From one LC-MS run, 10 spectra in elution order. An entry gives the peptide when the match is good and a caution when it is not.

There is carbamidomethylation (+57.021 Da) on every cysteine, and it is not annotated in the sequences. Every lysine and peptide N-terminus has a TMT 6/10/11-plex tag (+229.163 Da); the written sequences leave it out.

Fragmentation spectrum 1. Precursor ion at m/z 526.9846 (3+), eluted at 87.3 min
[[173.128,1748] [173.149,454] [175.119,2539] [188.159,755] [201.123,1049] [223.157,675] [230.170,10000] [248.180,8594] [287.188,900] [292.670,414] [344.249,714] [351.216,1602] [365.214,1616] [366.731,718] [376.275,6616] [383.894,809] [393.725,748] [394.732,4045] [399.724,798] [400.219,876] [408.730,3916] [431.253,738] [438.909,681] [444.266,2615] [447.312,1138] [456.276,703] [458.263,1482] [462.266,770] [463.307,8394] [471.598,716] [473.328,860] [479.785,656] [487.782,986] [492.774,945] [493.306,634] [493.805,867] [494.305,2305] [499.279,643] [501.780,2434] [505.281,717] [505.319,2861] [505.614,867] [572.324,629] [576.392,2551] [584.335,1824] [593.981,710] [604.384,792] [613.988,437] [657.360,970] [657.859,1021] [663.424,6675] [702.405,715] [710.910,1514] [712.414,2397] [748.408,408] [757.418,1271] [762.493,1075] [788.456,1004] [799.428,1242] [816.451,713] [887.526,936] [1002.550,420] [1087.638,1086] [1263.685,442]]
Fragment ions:
376.275 y1 +K
463.307 y2 +S
576.392 y3 +L
663.424 y4 +S
762.493 y5 +V
365.214 b4++
816.451 b5 +S
408.730 b5++
458.263 b6++ +V
1002.550 b7 +S
501.780 b7++
1087.638 y8-H2O
456.276 b2-NH3
584.335 b3-NH3
292.670 b3-NH3++
799.428 b5-NH3
399.724 b5-H2O++
400.219 b5-NH3++
492.774 b7-H2O++
788.456 a5
230.170 tag ion
Putative peptide: RSQQSVSLSK with an M+1 precursor - 0.99
Modified residues: only the fixed ones
Observed mass: 1577.932 Da (M+1 peak)

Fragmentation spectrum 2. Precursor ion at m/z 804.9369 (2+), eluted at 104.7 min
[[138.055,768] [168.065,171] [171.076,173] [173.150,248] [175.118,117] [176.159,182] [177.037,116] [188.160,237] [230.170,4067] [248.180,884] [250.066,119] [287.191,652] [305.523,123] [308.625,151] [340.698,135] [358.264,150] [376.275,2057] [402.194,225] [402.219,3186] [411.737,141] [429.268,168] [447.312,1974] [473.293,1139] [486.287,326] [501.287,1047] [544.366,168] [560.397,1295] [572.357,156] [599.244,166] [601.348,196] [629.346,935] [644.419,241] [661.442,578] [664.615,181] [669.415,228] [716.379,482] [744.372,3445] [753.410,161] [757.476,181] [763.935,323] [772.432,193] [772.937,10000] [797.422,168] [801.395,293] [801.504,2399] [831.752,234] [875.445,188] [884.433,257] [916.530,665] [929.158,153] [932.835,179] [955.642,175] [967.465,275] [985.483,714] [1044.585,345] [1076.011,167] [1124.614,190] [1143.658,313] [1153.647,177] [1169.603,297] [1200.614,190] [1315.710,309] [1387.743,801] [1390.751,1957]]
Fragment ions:
376.275 y1 +K
447.312 y2 +A
560.397 y3 +I
661.442 y4 +T
287.191 b1 +G
402.219 b2 +D
501.287 b3 +V
629.346 b4 +Q
744.372 b5 +D
801.395 b6 +G
358.264 y1-H2O
644.419 y4-NH3
801.504 y6-CH4SO
916.530 y7-CH4SO
1044.585 y8-CH4SO
1143.658 y9-CH4SO
884.433 b7-CH4SO
985.483 b8-CH4SO
1169.603 b10-CH4SO
473.293 a3
601.348 a4
716.379 a5
772.937 precursor-CH4SO++
230.170 tag ion
Putative peptide: GDVQDGM[Oxidation]TIAK - 0.99
Modified residues: oxidation on M7
Precursor mass error: -0.1 ppm
Observed mass: 1607.859 Da

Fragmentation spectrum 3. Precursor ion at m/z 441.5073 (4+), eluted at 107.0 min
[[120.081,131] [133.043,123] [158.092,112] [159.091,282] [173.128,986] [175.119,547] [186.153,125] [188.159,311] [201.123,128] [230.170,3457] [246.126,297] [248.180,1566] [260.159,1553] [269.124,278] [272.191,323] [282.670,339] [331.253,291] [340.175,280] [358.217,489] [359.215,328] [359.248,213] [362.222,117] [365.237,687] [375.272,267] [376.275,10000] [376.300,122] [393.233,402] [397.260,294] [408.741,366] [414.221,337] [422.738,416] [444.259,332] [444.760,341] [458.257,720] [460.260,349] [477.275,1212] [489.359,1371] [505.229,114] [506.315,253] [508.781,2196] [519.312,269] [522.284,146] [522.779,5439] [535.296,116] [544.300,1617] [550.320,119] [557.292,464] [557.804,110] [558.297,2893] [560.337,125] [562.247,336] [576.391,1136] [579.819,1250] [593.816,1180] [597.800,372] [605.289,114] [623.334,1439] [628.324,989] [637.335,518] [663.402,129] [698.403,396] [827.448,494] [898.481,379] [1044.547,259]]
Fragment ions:
376.275 y1 +K
489.359 y2 +I
576.391 y3 +S
359.215 b1 +E
460.260 b2 +T
358.217 b4++ +VR
422.738 b5++ +E
458.257 b6++ +A
1044.547 b7 +E
522.779 b7++
558.297 b8++ +A
593.816 b9++ +A
637.335 b10++ +S
359.248 y1-NH3
698.403 b4-NH3
827.448 b5-NH3
414.221 b5-NH3++
898.481 b6-NH3
628.324 b10-H2O++
173.128 int. TV-CO
201.123 int. TV
230.170 tag ion
Putative peptide: ETVREAEAASIK with an M+1 precursor - 0.99
Modified residues: only the fixed ones
Observed mass: 1762.000 Da (M+1 peak)

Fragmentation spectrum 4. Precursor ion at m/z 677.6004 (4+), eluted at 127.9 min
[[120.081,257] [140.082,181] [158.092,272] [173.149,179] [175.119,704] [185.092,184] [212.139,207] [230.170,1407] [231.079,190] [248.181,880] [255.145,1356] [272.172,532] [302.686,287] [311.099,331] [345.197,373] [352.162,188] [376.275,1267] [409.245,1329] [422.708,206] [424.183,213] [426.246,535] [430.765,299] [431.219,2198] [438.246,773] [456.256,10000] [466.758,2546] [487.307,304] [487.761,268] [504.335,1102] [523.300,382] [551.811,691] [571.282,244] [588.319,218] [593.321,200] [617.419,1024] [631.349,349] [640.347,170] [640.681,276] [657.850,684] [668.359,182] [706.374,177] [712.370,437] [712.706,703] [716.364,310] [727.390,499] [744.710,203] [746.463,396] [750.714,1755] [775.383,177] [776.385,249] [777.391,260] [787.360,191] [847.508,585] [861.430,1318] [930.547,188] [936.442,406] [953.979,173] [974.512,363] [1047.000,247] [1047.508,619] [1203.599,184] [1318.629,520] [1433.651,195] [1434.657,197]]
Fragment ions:
175.119 y1 +R
272.172 y2 +P
456.256 y4 +PS
571.282 y5 +D
787.360 y7 +TD
345.197 b1 +D
409.245 b3++ +KD
466.758 b4++ +D
523.300 b5++ +L
551.811 b6++ +G
657.850 b8++ +PD
640.347 b13+++
712.370 b15+++ +TD
750.714 b16+++ +D
158.092 y1-NH3
255.145 y2-NH3
438.246 y4-H2O
936.442 y17-NH3++
727.390 b9-NH3++
185.092 int. PS
588.319 int. KDD
120.081 imm. F
230.170 tag ion
640.681 b13+++ isotope
712.706 b15+++ isotope
Putative peptide: DKDDLGPDRFSTLTDDPSPR with an M+2 precursor - 0.99
Modified residues: only the fixed ones
Observed mass: 2706.372 Da (M+2 peak)

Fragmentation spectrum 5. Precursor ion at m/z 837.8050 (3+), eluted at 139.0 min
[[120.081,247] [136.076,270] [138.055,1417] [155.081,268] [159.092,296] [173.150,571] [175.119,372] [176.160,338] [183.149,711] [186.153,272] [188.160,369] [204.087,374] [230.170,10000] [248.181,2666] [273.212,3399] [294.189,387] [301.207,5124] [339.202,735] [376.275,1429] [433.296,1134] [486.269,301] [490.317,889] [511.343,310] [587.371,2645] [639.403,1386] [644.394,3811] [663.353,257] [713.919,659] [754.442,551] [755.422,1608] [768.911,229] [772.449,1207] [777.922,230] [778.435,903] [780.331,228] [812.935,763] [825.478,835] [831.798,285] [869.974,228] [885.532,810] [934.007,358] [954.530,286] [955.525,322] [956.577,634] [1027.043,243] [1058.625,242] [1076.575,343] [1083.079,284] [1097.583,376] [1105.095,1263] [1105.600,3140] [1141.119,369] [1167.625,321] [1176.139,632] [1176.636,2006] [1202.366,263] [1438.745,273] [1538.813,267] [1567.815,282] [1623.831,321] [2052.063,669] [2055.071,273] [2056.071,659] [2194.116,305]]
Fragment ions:
376.275 y1 +K
433.296 y2 +G
490.317 y3 +G
587.371 y4 +P
294.189 y4++
644.394 y5 +G
772.449 y6 +Q
885.532 y7 +I
956.577 y8 +A
713.919 y12++
778.435 y13++ +E
1105.095 y18++
301.207 b1 +A
511.343 b3 +PI
639.403 b4 +Q
825.478 b5 +W
954.530 b6 +E
812.935 b12++
755.422 y6-NH3
768.911 b11-NH3++
273.212 a1
155.081 int. GP
339.202 int. PIQ
159.092 imm. W
230.170 tag ion
955.525 b6 isotope
1105.600 y18++ isotope
Putative peptide: APIQWEERNVTAIQGPGGK with an M+2 precursor - 0.99
Modified residues: only the fixed ones
Observed mass: 2510.393 Da (M+2 peak)

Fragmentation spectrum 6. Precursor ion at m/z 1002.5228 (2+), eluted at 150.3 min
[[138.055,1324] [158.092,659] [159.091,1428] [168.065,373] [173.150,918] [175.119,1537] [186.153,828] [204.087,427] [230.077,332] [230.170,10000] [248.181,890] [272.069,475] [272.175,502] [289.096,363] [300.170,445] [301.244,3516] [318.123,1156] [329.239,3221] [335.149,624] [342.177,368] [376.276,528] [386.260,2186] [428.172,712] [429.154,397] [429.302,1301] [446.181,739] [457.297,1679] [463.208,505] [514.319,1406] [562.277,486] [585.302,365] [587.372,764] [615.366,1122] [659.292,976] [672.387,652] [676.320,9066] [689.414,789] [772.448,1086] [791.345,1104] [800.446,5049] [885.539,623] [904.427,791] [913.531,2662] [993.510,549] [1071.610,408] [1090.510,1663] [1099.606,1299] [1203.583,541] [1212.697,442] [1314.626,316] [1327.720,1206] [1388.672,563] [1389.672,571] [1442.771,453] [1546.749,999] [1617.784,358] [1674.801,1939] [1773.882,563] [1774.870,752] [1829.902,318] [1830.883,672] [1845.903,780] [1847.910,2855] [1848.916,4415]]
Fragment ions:
175.119 y1 +R
335.149 y2 +C
463.208 y3 +Q
562.277 y4 +V
676.320 y5 +N
791.345 y6 +D
904.427 y7 +L
1090.510 y8 +W
1203.583 y9 +I
1388.672 y11 +GQ
1546.749 y13 +GT
1617.784 y14 +A
1674.801 y15 +G
329.239 b1 +V
386.260 b2 +G
457.297 b3 +A
514.319 b4 +G
615.366 b5 +T
672.387 b6 +G
800.446 b7 +Q
913.531 b8 +I
1099.606 b9 +W
1212.697 b10 +L
1327.720 b11 +D
158.092 y1-NH3
318.123 y2-NH3
446.181 y3-NH3
659.292 y5-NH3
1314.626 y10-NH3
301.244 a1
429.302 a3
587.372 a5
772.448 a7
885.539 a8
1071.610 a9
993.510 precursor-NH3++
230.077 int. DN
272.175 int. IW-CO
289.096 int. QC
300.170 int. IW
342.177 int. NVQ
159.091 imm. W
230.170 tag ion
1389.672 y11 isotope
Putative peptide: VGAGTGQIWLDNVQCR with an M+1 precursor - 0.99
Modified residues: only the fixed ones
Observed mass: 2003.031 Da (M+1 peak)

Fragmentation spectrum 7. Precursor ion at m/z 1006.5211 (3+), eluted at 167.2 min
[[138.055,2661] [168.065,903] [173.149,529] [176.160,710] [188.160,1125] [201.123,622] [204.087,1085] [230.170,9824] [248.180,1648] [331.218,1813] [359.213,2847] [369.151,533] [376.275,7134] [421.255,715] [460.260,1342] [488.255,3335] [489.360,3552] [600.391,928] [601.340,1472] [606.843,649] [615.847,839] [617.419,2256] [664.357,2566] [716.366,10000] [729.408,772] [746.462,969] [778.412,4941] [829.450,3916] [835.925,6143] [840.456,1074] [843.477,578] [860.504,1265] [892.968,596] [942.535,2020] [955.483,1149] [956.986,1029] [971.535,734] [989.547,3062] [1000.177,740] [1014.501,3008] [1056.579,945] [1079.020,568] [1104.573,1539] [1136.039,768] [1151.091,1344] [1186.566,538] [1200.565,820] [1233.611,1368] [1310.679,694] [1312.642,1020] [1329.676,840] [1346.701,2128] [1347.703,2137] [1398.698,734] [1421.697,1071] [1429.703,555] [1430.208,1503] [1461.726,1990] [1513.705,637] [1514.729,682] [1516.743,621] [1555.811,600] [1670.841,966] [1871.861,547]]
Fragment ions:
376.275 y1 +K
489.360 y2 +L
617.419 y3 +Q
746.462 y4 +E
860.504 y5 +N
989.547 y6 +E
1104.573 y7 +D
1233.611 y8 +E
1346.701 y9 +I
1461.726 y10 +D
1151.091 y17++
1329.676 y20++ +EID
359.213 b1 +E
488.255 b2 +E
601.340 b3 +I
716.366 b4 +D
829.450 b5 +L
942.535 b6 +L
1056.579 b7 +N
606.843 b8++ +R
664.357 b9++ +D
1555.811 b11 +LD
778.412 b11++
1670.841 b12 +D
835.925 b12++
956.986 b14++ +IE
1014.501 b15++ +D
1079.020 b16++ +E
1136.039 b17++ +N
1200.565 b18++ +E
600.391 y3-NH3
843.477 y5-NH3
971.535 y6-H2O
1310.679 b9-NH3
331.218 a1
460.260 a2
1000.177 precursor-H2O+++
230.170 tag ion
1347.703 y9 isotope
Putative peptide: EEIDLLNRDLDDIEDENEQLK with an M+1 precursor - 0.99
Modified residues: only the fixed ones
Observed mass: 3016.541 Da (M+1 peak)

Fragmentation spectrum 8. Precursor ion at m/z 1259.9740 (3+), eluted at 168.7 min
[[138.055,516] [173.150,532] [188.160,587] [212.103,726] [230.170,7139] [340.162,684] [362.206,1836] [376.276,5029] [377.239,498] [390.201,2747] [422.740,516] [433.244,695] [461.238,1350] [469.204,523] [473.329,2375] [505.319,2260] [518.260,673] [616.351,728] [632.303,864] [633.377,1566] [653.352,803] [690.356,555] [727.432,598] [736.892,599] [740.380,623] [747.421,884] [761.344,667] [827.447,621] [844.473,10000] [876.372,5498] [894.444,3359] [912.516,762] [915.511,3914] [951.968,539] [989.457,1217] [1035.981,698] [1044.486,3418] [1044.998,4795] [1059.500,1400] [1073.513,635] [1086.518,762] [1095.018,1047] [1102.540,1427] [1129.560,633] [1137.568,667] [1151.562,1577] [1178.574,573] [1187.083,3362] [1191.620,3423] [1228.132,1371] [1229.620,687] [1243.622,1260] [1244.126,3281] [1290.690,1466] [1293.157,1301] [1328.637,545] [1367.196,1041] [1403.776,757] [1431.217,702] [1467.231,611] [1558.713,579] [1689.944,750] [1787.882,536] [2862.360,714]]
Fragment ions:
376.276 y1 +K
505.319 y2 +E
633.377 y3 +Q
747.421 y4 +N
844.473 y5 +P
422.740 y5++
915.511 y6 +A
1191.620 y8 +FE
1290.690 y9 +V
1403.776 y10 +L
390.201 b1 +C
461.238 b2 +A
518.260 b3 +G
632.303 b4 +N
761.344 b5 +E
876.372 b6 +D
989.457 b7 +I
1102.540 b8 +I
736.892 b11++ +TLR
1787.882 b14 +AED
894.444 b14++
1095.018 b18++
1151.562 b19++ +L
1187.083 b20++ +A
1243.622 b21++ +L
1293.157 b22++ +V
1431.217 b24++ +FE
616.351 y3-NH3
827.447 y5-NH3
1035.981 b17-NH3++
1086.518 b18-NH3++
1178.574 b20-NH3++
362.206 a1
433.244 a2
212.103 int. PN
340.162 int. PNQ
469.204 int. PNQE
230.170 tag ion
1244.126 b21++ isotope
Putative peptide: CAGNEDIITLRAEDNADTLALVFEAPNQEK with an M+2 precursor - 0.99
Modified residues: only the fixed ones
Observed mass: 3776.900 Da (M+2 peak)

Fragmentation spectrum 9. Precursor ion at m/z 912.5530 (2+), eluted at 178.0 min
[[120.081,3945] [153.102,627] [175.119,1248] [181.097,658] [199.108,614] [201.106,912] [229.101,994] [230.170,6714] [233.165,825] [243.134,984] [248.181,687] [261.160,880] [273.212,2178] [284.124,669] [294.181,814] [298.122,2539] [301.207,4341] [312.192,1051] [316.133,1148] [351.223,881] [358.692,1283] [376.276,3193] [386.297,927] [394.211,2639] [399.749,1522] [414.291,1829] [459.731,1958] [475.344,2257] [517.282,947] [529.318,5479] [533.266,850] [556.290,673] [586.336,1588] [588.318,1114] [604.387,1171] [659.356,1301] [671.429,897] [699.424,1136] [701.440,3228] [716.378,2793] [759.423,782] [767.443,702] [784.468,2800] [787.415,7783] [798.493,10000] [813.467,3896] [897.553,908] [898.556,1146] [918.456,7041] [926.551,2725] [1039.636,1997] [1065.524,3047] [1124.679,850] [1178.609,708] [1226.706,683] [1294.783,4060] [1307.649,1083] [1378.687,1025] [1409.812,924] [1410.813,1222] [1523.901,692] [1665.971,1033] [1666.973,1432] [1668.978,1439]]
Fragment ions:
175.119 y1 +R
784.468 y7
897.553 y8 +L
1124.679 y10 +NL
1294.783 y12 +GL
1409.812 y13 +D
301.207 b1 +A
414.291 b2 +I
529.318 b3 +D
586.336 b4 +G
699.424 b5 +L
813.467 b6 +N
926.551 b7 +L
1039.636 b8 +L
767.443 y7-NH3
273.212 a1
386.297 a2
671.429 a5
898.556 a7
294.181 int. LPT-H2O
312.192 int. LPT
230.170 tag ion
1410.813 y13 isotope
Putative peptide: AIDGLNLLPTLLQGR with an M+1 precursor - 0.99
Modified residues: only the fixed ones
Observed mass: 1823.091 Da (M+1 peak)

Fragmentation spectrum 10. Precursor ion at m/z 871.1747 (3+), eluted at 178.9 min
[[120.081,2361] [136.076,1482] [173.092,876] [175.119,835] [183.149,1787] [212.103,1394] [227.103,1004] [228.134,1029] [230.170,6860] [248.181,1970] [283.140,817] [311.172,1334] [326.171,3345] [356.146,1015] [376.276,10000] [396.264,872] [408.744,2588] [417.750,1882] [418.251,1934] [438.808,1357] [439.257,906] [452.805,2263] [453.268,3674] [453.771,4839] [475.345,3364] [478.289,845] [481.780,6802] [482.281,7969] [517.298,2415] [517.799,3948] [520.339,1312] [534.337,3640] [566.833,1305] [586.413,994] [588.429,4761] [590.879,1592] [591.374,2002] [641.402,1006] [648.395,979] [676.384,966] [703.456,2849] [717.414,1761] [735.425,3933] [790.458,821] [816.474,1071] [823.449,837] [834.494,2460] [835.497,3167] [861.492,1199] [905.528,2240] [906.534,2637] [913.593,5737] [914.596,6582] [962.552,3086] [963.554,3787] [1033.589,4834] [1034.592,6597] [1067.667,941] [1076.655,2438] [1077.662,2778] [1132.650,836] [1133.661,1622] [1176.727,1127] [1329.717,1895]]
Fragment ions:
175.119 y1 +R
790.458 y7
861.492 y8 +A
1329.717 y12
396.264 b3++ +GKF
452.805 b4++ +I
1067.667 b5 +Y
534.337 b5++
590.879 b6++ +I
641.402 b7++ +T
120.081 imm. F
136.076 imm. Y
230.170 tag ion
Putative peptide: GKFIYITPEELAAVANFIR with an M+1 precursor - 0.80
Observed mass: 2610.502 Da (M+1 peak)

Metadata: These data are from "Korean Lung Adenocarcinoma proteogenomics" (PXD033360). The origin of the sample is Homo sapiens. Conditions of this sample: material: lung tissue; clinical group: never-smoker lung adenocarcinoma without EGFR or ALK alteration; extract: tryptic peptides, high-pH reversed-phase fraction, global proteome; fraction: 1. Digest: trypsin. The peptide ions were fragmented by HCD; the mass spectrometer was Q Exactive.